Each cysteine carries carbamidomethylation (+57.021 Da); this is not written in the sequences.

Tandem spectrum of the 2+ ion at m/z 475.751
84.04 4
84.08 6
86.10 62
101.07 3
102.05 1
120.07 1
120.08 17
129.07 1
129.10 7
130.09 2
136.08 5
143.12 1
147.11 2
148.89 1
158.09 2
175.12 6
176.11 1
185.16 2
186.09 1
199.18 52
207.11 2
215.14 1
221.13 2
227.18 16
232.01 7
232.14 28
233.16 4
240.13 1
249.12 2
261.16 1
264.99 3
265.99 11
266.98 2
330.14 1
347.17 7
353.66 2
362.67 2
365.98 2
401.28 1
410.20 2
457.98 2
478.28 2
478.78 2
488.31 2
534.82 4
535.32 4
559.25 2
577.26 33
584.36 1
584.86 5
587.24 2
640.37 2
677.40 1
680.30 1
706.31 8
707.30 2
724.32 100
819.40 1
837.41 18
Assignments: y1 (175.12), y2 (232.14), y3 (347.17), y5 (577.26), y6 (724.32), y6++ (362.67), y7 (837.41), b2 (227.18), y1-NH3 (158.09), y3-NH3 (330.14), y6-H2O (706.31), y6-NH3 (707.30), y6-H2O++ (353.66), y7-H2O (819.40), y7-H2O++ (410.20), a2 (199.18), internal FT-CO (221.13), internal LF-CO (233.16), internal FT (249.12), internal LF (261.16), Imm-E-H2O (84.04), Imm-L/I (86.10), Imm-E (102.05), Imm-F (120.08)
Best hit: ILFTEDGR
Certainty: 0.99
Molecular formula: C42H67N11O14 | Protein: Rab-GAP TBC domain-containing protein (KIW84_061009, A0A9D5A639) | Protein's organism: Pisum sativum | Precursor neutral mass: 949.487 Da

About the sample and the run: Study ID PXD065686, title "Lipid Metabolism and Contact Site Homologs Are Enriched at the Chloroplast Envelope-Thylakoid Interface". organism=Lathyrus oleraceus. Peptides were generated by digestion with trypsin. Run on Orbitrap Eclipse.